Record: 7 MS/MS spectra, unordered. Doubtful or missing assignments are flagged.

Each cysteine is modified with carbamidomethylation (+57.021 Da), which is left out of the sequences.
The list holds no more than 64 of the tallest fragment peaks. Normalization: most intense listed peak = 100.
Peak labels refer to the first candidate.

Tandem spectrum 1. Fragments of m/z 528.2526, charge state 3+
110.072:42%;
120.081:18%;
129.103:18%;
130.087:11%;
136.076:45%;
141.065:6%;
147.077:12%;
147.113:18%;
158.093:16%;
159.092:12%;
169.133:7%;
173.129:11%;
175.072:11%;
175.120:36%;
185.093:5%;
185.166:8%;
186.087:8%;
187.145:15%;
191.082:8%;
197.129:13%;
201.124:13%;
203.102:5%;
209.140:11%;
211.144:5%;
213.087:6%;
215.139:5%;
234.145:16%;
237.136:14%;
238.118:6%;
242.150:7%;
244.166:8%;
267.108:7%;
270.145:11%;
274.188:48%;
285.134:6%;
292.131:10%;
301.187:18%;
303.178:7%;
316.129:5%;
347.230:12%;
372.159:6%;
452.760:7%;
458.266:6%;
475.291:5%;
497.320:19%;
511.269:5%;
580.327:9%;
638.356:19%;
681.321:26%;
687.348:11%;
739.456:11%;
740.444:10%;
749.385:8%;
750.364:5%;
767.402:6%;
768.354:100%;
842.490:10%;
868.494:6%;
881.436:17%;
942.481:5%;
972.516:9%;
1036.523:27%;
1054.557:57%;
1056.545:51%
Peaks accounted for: none made
Proposed peptide: unassigned

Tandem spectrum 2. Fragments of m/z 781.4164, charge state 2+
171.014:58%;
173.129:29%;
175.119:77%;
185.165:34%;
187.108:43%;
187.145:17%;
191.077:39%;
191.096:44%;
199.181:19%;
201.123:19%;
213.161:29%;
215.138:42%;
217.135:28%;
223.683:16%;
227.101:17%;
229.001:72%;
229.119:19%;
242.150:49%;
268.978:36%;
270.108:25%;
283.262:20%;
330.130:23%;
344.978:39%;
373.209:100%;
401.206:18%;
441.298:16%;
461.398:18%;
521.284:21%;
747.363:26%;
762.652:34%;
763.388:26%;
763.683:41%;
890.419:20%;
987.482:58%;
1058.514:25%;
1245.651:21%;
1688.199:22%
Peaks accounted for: none made
Proposed peptide: unassigned

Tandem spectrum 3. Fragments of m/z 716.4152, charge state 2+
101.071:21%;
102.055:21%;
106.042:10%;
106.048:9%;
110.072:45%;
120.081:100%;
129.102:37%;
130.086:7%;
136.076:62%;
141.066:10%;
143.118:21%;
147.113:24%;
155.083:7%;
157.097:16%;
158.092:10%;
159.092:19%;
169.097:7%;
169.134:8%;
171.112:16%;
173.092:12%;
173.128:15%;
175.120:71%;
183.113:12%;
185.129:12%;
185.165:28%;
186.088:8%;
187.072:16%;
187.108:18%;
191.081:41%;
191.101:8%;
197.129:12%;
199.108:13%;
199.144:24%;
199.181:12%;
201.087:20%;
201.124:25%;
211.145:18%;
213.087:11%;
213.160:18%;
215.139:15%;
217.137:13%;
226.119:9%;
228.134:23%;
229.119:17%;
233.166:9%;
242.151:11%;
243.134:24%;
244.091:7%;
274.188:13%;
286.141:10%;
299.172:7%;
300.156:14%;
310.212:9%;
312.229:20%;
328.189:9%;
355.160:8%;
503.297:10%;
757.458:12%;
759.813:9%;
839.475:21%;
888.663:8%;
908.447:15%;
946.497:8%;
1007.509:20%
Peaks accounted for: [(175.120, "y1"), (908.447, "y8"), (1007.509, "y9"), (199.144, "b2"), (312.229, "b3"), (158.092, "y1-NH3"), (328.189, "internal LVD"), (120.081, "F immonium")]
Proposed peptide: VVLLVDDVLFSGR
Certainty: 0.50

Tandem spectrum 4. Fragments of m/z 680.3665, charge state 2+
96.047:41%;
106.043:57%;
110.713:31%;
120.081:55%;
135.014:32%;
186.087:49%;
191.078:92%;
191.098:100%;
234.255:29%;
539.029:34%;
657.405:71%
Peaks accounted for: [(657.405, "y6")]
Proposed peptide: TWCALALQALGR
Certainty: 0.45

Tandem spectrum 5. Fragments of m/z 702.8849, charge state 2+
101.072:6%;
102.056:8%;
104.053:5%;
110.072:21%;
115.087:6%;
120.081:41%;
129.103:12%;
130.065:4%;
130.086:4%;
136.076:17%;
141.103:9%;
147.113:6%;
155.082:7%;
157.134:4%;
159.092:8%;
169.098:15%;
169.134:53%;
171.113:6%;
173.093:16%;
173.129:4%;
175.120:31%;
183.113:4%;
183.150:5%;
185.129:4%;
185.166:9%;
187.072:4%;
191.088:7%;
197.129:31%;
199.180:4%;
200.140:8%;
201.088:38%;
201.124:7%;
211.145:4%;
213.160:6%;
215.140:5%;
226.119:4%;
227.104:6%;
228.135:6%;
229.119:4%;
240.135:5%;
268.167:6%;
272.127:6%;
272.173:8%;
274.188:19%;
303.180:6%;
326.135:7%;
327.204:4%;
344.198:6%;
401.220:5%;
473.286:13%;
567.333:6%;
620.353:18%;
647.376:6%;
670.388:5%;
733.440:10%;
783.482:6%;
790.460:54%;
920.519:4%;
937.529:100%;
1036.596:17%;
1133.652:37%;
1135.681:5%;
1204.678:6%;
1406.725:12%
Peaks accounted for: none made
Proposed peptide: unidentified

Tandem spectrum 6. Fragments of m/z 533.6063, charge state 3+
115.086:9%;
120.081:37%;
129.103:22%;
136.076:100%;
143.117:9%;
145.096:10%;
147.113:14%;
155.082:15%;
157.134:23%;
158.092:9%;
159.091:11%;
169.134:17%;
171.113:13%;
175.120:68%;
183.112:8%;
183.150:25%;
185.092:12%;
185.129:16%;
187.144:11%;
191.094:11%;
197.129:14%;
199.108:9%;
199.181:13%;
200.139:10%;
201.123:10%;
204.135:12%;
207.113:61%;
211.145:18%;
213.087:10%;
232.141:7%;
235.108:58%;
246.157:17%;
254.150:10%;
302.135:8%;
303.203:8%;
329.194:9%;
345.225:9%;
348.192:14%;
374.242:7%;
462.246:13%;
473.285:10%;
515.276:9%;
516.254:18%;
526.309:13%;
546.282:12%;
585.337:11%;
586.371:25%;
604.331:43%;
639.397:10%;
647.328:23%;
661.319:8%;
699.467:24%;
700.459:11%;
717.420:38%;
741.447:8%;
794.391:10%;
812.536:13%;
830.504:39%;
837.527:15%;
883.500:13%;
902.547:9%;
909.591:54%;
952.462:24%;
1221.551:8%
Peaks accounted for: none made
Proposed peptide: unidentified

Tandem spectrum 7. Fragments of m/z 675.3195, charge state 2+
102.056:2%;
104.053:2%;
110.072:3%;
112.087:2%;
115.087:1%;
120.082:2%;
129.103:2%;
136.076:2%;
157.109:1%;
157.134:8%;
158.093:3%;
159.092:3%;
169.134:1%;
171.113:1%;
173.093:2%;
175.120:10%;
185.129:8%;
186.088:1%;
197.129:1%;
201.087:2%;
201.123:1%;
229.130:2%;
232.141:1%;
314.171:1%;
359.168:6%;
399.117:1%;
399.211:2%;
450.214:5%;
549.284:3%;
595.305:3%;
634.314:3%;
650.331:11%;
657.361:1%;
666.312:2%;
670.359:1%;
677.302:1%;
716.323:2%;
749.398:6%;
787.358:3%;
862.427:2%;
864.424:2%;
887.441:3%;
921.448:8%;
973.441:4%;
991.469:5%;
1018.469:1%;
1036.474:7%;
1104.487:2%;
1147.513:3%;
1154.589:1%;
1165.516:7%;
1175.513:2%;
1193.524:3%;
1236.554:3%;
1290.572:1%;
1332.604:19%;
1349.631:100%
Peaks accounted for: none made
Proposed peptide: unassigned

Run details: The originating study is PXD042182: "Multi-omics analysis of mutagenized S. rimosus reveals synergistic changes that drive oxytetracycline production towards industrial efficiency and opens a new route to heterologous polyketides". Species sampled: Streptomyces rimosus subsp. rimosus. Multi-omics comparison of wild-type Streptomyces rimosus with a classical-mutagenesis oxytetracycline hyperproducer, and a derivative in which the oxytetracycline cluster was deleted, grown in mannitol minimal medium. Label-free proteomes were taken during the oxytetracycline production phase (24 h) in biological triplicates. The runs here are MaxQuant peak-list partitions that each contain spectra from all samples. Protein digestion was performed with trypsin. The mass spectrometer was Q Exactive HF. Where isotope peaks gave a fragment's charge, it was converted to its singly charged m/z.